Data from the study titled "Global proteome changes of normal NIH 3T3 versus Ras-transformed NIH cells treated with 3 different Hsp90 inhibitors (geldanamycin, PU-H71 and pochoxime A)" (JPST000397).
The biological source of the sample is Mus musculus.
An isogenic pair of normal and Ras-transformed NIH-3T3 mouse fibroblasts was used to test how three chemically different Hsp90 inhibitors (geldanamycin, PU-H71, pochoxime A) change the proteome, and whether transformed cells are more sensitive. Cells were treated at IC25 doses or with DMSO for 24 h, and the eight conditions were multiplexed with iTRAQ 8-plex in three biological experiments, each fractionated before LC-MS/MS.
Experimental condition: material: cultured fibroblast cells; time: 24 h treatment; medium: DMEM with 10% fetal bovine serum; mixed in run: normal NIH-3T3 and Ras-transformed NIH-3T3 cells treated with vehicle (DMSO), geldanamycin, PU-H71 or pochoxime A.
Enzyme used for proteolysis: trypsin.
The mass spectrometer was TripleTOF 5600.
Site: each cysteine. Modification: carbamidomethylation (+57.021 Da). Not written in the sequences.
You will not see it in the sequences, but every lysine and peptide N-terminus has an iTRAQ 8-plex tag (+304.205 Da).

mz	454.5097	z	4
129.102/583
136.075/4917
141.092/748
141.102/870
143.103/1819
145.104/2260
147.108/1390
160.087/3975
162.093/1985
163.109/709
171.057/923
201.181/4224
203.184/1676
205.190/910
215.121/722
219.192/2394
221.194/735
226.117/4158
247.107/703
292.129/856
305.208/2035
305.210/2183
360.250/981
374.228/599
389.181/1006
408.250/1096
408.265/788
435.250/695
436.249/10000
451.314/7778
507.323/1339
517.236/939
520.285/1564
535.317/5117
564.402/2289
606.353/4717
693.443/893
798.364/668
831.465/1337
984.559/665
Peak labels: y_1 +K at 451.314, y_2 +L at 564.402, y_3 +E at 693.443, y_5 +YQ at 984.559, b_1 +M at 436.249, b_2 +V at 535.317, b_3 +A at 606.353, b_5 +PQ at 831.465, a_1 at 408.250, a_2 at 507.323, internal-PQ at 226.117, internal-QY at 292.129, internal-PQY at 389.181, internal-PQYQ at 517.236, imm(Y) at 136.075, tag ion at 305.210
Interpretation: MVAPQYQELK
Match probability: 0.99
Could also be: none
Modified residues: only the fixed ones; Monoisotopic mass: 1814.0222 Da; Backbone bonds with an ion: 7 of 9; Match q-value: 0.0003